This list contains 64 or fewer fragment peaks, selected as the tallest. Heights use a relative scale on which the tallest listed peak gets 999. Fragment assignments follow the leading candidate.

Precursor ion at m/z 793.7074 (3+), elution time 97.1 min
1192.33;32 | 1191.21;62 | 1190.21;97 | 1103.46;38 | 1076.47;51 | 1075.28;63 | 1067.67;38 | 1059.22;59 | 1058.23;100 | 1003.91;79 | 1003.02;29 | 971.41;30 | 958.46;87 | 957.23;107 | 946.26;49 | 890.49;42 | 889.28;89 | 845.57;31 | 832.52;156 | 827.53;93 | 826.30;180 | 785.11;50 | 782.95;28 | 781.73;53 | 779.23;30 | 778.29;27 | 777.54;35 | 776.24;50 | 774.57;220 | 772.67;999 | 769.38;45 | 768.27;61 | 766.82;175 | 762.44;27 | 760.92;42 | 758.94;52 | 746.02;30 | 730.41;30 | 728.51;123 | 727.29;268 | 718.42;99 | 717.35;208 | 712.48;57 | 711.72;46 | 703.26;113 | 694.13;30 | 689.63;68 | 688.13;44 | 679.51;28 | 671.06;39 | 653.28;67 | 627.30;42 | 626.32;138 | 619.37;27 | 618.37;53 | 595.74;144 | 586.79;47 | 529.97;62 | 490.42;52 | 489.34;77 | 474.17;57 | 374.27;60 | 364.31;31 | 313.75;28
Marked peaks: 374.27 is y3 | 626.32 is y5 | 727.29 is y6 | 826.30 is y7 | 957.23 is y8 | 774.57 is y13 2+ | 618.37 is b3 | 717.35 is b4 | 889.28 is b6 | 595.74 is y10 2+ or b8 2+ | 703.26 is b10-H2O 2+ or b10-NH3 2+ | 619.37 is b3 isotope | 627.30 is y5 isotope | 718.42 is b4 isotope
Candidate peptides: {"[TMT6plex]-IM[Oxidation]QVN[Deamidated]GWDMTMVTHDQAR": "95%"}
PTMs: a TMT 6/10/11-plex tag on the N-terminus, oxidation on M2 and deamidation on N5 | Chemical formula: C97[13C]4H160N27[15N]O32S3 | Theoretical neutral mass: 2378.1020 Da | Precursor mass error: -0.7 ppm | Intensity explained: 32% | Bonds covered: 9 of 17 | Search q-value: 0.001 | Protein: Tax1-binding protein 3 (TAX1BP3, O14907) | Position in protein: 77-94 | Observed mass: 2378.100 Da | Order not fixed by the main ion series: I1-Q3, W7-T10, H14-D15, Q16-R18

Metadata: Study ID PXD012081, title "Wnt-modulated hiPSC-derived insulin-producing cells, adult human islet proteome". The sample analysed here came from Homo sapiens. Recorded for this sample: run type: fraction series; material: hiPSC-derived pancreatic endocrine cells and adult pancreatic islets (mixed in TMT pool); extract: basic pH reversed-phase peptide fraction. Proteins were cut into peptides with trypsin. The peptide ions were fragmented by CID; the mass spectrometer was Orbitrap Fusion. Fragment tolerance: 0.5 m/z.